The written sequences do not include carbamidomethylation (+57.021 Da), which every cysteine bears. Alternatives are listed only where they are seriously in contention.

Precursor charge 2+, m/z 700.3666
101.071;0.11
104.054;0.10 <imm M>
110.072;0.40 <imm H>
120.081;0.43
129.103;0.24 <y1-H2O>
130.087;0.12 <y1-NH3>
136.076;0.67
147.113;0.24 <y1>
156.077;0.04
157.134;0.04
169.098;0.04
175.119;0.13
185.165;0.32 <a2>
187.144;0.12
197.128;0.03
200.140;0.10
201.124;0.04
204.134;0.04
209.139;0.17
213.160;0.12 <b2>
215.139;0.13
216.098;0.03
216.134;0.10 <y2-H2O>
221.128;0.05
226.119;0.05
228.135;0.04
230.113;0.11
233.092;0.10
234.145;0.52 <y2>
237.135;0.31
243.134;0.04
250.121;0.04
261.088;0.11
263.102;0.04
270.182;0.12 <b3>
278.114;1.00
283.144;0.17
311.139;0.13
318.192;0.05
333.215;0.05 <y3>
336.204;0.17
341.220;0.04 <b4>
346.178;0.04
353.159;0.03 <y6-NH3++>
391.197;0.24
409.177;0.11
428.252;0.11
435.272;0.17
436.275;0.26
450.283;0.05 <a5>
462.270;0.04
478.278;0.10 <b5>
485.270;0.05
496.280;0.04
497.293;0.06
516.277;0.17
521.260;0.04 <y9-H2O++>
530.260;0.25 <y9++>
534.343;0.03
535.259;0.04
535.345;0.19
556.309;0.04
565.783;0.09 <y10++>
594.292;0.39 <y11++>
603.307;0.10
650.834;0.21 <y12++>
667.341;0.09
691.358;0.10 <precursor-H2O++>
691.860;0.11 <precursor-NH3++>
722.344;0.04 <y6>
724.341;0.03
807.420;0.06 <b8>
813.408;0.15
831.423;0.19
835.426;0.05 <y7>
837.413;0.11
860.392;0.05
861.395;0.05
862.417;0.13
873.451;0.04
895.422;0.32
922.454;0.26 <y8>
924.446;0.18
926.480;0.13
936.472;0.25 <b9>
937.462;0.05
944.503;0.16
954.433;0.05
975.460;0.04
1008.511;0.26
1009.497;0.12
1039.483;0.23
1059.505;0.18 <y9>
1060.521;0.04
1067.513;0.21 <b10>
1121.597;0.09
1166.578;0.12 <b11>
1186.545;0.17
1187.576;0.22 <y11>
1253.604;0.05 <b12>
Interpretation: VIGAHSLEEMVSK (very strong)
Theoretical neutral mass: 1398.7177 Da; Precursor mass error: +0.7 ppm; Bond coverage: 12 of 12; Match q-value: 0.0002; Precursor neutral mass: 1398.719 Da; Residues the ladder does not order: none
Likely interfering peptide: LTFDSSFSPNTGK, 2+, precursor 700.84. Ions: y2 (204.13) | b2 (215.14) | y5 (516.28) | y6 (603.31) | y8 (837.41) | y9 (924.45) | y11 (1186.55)

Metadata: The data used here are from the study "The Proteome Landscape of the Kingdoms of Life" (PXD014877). Experimental condition: organism: Gallus gallus; fraction: high-pH fraction 7. The digestion used trypsin. MS instrument: Q Exactive | fragmentation: HCD.